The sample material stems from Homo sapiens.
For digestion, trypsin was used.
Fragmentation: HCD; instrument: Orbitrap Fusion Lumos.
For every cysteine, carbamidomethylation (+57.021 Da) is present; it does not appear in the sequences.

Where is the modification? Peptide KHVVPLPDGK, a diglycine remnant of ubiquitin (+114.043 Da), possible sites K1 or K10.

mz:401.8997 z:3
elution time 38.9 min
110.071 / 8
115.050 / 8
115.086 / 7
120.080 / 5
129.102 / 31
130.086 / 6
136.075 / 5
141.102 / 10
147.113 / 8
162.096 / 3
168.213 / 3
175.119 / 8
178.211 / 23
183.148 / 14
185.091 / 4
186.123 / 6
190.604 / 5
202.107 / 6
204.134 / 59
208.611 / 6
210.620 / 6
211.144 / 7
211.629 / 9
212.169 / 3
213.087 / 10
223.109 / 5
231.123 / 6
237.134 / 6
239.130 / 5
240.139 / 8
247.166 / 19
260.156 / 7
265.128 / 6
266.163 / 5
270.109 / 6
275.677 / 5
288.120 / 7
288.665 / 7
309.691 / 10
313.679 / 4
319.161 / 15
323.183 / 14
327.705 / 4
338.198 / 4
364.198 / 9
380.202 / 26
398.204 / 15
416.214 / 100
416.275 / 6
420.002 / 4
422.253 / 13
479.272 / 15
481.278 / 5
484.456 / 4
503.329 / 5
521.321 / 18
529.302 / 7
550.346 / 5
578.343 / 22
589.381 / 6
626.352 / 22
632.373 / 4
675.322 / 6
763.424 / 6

y2 at 204.134, b2 at 380.202 and y4 at 416.214 can be matched with the modification on K1, but not with it on K10. Answer: K1 (K(gg)HVVPLPDGK).

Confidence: very strong
Peak identities: 147.113 (y1 +K), 204.134 (y2 +G), 319.161 (y3 +D), 416.214 (y4 +P), 208.611 (y4^2), 529.302 (y5 +L), 626.352 (y6 +P), 313.679 (y6^2), 481.278 (y9^2 +HVV), 380.202 (b2 +K(gg)H), 190.604 (b2^2), 479.272 (b3 +V), 240.139 (b3^2), 578.343 (b4 +V), 338.198 (b5^2 +P), 129.102 (y1-H2O), 130.086 (y1-NH3), 186.123 (y2-H2O), 398.204 (y4-H2O), 550.346 (a4), 183.148 (int. PL-CO), 185.091 (int. PD-CO), 211.144 (int. PL), 213.087 (int. PD), 237.134 (int. HV), 270.109 (int. PDG), 110.071 (immonium H)